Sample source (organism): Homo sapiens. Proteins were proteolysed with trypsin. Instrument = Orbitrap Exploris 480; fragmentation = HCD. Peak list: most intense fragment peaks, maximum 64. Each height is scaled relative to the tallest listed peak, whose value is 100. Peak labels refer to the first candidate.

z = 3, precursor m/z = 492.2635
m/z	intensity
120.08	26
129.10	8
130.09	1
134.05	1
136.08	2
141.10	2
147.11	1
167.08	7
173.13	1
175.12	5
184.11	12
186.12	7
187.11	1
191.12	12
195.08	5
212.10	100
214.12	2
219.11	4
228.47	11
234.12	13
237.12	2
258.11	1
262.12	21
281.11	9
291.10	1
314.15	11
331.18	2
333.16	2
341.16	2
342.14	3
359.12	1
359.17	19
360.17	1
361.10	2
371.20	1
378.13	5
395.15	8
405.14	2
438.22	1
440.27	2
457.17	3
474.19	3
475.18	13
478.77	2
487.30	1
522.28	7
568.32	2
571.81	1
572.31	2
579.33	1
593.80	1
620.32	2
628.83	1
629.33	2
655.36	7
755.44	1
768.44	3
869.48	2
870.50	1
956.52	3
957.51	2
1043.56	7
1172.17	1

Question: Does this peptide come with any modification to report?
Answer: Negative.

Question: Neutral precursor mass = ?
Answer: By the relation M = (m/z − 1.00728) × 3, M is 1473.769 Da.

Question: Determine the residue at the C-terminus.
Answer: The residue is arginine (R).

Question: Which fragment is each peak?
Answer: 120.08: immonium F, 175.12: y(1), 191.12: a(2), 219.11: b(2), 333.16: b(3), 440.27: y(3), 478.77: y(8)^2, 522.28: y(9)^2, 568.32: y(4), 571.81: y(10)^2, 620.32: y(11)-NH3^2, 628.83: y(11)^2, 655.36: y(5), 768.44: y(6), 869.48: y(7), 956.52: y(8), 1043.56: y(9)

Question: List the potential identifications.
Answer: AFNVSSTLSQHKR
Confidence: 0.99

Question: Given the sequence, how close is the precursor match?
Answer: Theoretical m/z = 492.2636, thus error = -0.1 ppm.